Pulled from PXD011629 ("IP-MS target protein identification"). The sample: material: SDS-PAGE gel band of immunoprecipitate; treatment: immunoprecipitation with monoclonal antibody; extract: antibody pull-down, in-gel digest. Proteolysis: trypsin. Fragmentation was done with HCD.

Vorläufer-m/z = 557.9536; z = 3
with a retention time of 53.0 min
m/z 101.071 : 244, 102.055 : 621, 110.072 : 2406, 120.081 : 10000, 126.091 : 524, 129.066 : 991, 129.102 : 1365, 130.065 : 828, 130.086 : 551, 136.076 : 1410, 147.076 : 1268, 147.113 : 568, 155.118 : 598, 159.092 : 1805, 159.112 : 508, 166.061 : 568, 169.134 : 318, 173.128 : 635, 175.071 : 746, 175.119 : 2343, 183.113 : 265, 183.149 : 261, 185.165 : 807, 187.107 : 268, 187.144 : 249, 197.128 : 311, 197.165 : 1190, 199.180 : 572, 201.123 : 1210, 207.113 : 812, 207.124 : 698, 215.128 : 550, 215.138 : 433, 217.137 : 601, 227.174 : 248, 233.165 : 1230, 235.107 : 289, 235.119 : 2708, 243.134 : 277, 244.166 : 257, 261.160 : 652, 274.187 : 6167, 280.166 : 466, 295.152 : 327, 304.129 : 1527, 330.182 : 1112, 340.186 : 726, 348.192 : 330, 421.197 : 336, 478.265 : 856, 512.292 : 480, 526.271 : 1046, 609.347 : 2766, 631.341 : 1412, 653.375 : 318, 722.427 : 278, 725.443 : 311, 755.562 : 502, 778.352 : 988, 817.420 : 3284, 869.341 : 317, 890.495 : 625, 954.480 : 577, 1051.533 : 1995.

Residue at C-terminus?
The residue is arginine (R).

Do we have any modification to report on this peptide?
Nope.

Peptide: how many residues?
14 residues long.

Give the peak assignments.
[(102.055, "imm. E"), (110.072, "imm. H"), (120.081, "imm. F"), (147.076, "a2"), (159.092, "imm. W"), (159.112, "internal-SV-CO"), (169.134, "internal-VP-CO"), (173.128, "internal-LS-CO"), (175.071, "b2"), (175.119, "y1"), (183.113, "internal-LS-H2O"), (187.107, "internal-SV"), (197.128, "internal-VP"), (201.123, "internal-LS"), (207.113, "internal-SF-CO"), (207.124, "internal-PH-CO"), (215.138, "internal-IE-CO"), (233.165, "internal-FL-CO"), (235.107, "internal-SF"), (235.119, "internal-PH"), (243.134, "internal-IE"), (261.160, "internal-FL"), (274.187, "y2"), (304.129, "b3-H2O"), (330.182, "internal-SFL-H2O"), (348.192, "internal-SFL"), (421.197, "internal-PHW"), (526.271, "y8^2"), (631.341, "y5"), (778.352, "internal-PHWIED"), (817.420, "y6"), (954.480, "y7"), (1051.533, "y8")]

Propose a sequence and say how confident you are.
SSFLSVPHWIEDVR [very strong, 99%]

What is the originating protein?
Ras-related protein Rab-43 (RAB43, Q86YS6, Homo sapiens), residues 104 to 117.

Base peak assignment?
The m/z 120.081 peak is imm. F, meaning the immonium ion of phenylalanine.

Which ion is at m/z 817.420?
m/z 817.420 is identified as y6, representing the last 6 residues (WIEDVR), charge 1+.